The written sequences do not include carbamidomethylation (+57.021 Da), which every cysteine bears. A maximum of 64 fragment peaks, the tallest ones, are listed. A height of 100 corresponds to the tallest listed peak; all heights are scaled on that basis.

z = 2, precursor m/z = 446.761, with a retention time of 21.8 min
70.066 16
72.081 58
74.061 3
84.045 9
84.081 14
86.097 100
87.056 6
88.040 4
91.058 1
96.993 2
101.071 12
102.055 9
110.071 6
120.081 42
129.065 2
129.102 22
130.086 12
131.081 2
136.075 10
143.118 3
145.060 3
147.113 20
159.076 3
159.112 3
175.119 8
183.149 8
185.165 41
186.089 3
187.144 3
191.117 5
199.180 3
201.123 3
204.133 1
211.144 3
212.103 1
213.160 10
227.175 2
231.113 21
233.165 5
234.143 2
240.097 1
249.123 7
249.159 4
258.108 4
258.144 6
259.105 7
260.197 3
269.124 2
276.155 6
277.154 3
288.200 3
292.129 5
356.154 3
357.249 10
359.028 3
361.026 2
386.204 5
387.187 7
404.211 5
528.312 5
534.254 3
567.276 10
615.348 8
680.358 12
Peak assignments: 86.097 is imm L/I, 72.081 is imm V, 185.165 is a2, 129.102 is y1-H2O, 147.113 is y1, 84.081 is imm K-NH3, 680.358 is y5, 101.071 is imm Q, 130.086 is y1-NH3, 567.276 is y4, 213.160 is b2, 136.075 is imm Y, 84.045 is imm E-H2O, 102.055 is imm E, 387.187 is y3-NH3, 258.144 is y2-H2O, 276.155 is y2, 292.129 is int. YQ, 386.204 is y3-H2O, 404.211 is y3, 249.159 is int. IY-CO, 258.108 is int. QE, 534.254 is int. IYQE, 277.154 is int. IY, 199.180 is int. II-CO, 227.175 is int. II, 240.097 is int. QE-H2O
Peptide: VIIYQEK - 99%
Formula: C42H69N9O12 | Theoretical neutral mass: 891.5066 Da | Backbone bonds with an ion: 5 of 6 | Neutral mass: 891.507 Da | Order taken from the database: V1-I2

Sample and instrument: The origin of the sample is Homo sapiens. Experimental condition: strain: RT-112; material: cultured cells; genotype: HDAC5 overexpression (lentiviral); health: urothelial carcinoma; medium: DMEM GlutaMAX with 10% fetal calf serum. Digestion enzyme: trypsin. Data were collected with HCD fragmentation on Q Exactive.